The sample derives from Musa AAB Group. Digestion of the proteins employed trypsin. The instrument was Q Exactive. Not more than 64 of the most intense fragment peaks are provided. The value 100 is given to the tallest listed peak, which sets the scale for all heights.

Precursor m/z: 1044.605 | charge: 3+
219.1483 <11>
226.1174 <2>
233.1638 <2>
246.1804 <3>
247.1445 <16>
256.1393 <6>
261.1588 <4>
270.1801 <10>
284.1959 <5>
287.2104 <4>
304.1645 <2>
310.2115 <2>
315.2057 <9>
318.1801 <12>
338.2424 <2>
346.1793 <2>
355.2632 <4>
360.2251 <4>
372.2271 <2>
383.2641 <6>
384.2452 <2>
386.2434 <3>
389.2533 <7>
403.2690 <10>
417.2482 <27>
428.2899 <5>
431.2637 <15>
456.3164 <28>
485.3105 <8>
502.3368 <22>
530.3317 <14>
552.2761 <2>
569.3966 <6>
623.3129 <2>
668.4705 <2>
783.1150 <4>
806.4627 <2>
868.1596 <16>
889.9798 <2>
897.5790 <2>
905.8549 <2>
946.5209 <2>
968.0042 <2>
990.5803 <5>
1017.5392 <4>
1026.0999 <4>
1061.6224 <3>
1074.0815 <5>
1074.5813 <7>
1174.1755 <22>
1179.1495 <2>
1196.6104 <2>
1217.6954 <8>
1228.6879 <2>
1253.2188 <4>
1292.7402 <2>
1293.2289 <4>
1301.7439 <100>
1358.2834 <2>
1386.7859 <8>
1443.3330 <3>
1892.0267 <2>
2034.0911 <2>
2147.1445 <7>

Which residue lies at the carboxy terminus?
The residue is lysine (K).

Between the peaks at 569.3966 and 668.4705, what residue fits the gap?
The match is valine (V): gap 99.0739, residue mass 99.0684.

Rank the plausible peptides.
VFLGLPASPQAAGGGFVRPAELVTQVLPIVK (confidence 99%)

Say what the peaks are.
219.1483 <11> a2
226.1174 <2> int. PQ
233.1638 <2> int. FL-CO
246.1804 <3> y2
247.1445 <16> b2
256.1393 <6> none
261.1588 <4> int. FL
270.1801 <10> none
284.1959 <5> int. LGL
287.2104 <4> none
304.1645 <2> int. GFV
310.2115 <2> int. VLP
315.2057 <9> none
318.1801 <12> int. FLG
338.2424 <2> none
346.1793 <2> none
355.2632 <4> none
360.2251 <4> b3
372.2271 <2> none
383.2641 <6> none
384.2452 <2> none
386.2434 <3> none
389.2533 <7> a4
403.2690 <10> none
417.2482 <27> b4
428.2899 <5> none
431.2637 <15> int. FLGL
456.3164 <28> y4
485.3105 <8> none
502.3368 <22> a5
530.3317 <14> b5
552.2761 <2> int. PASPQA
569.3966 <6> y5
623.3129 <2> none
668.4705 <2> y6
783.1150 <4> none
806.4627 <2> none
868.1596 <16> none
889.9798 <2> none
897.5790 <2> y8
905.8549 <2> none
946.5209 <2> none
968.0042 <2> none
990.5803 <5> y19^2
1017.5392 <4> none
1026.0999 <4> y20^2
1061.6224 <3> y21^2
1074.0815 <5> none
1074.5813 <7> none
1174.1755 <22> y23^2
1179.1495 <2> none
1196.6104 <2> none
1217.6954 <8> y24^2
1228.6879 <2> none
1253.2188 <4> y25^2
1292.7402 <2> y26-H2O^2
1293.2289 <4> y26-NH3^2
1301.7439 <100> y26^2
1358.2834 <2> y27^2
1386.7859 <8> y28^2
1443.3330 <3> y29^2
1892.0267 <2> none
2034.0911 <2> none
2147.1445 <7> none

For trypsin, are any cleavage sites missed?
None present.

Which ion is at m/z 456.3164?
At m/z 456.3164 the ion is y4, which denotes the last 4 residues (PIVK), charge 1+.